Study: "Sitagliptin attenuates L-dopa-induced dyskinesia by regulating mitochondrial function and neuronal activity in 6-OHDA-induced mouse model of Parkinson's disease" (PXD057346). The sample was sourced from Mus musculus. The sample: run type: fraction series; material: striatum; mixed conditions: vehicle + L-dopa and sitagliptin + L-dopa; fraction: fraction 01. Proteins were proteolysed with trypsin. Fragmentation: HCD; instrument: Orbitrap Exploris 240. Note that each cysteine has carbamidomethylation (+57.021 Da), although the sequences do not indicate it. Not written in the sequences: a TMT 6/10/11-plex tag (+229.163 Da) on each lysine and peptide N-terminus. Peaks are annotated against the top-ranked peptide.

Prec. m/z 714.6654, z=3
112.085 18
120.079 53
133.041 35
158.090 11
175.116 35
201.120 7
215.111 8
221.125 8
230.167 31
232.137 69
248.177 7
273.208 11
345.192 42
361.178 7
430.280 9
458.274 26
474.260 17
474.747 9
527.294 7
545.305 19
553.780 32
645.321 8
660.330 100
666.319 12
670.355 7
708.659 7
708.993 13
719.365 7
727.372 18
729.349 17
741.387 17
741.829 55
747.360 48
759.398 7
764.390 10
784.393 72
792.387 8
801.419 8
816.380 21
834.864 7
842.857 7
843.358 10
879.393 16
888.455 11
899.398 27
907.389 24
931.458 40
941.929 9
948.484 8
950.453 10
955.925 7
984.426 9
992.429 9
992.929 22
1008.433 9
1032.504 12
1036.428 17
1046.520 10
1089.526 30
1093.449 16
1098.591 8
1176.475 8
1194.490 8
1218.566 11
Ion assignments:
175.116  y1
232.137  y2
361.178  y3
474.260  y4
801.419  y8
948.484  y9
474.747  y9++
553.780  y11++
741.829  y14++
842.857  y16++
899.398  y17++
345.192  b1
458.274  b2
545.305  b3
660.330  b4
747.360  b5
907.389  b6
1036.428  b7
1093.449  b8
1194.490  b9
834.864  b14++
955.925  b16++
158.090  y1-NH3
215.111  y2-NH3
670.355  y6-NH3
727.372  y7-NH3
784.393  y8-NH3
931.458  y9-NH3
1032.504  y10-NH3
1089.526  y11-NH3
1218.566  y12-NH3
527.294  b3-H2O
729.349  b5-H2O
430.280  a2
719.365  a5
879.393  a6
1008.433  a7
708.659  prec-H2O+++
708.993  prec-NH3+++
201.120  internal-LS
112.085  imm(R-NH3)
120.079  imm(F)
133.041  imm(C(cam))
230.167  cleaved tag
843.358  y16++ iso1
First choice: DLSDSCEGTFGGGRLEGR, confident, 99%
Precursor error: -12.4 ppm; Bond coverage: 14 of 17; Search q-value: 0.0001; Protein: Serine/threonine-protein kinase WNK2 (Wnk2, Q3UH66); Observed mass: 2140.974 Da; Residues the ladder does not order: G11-R14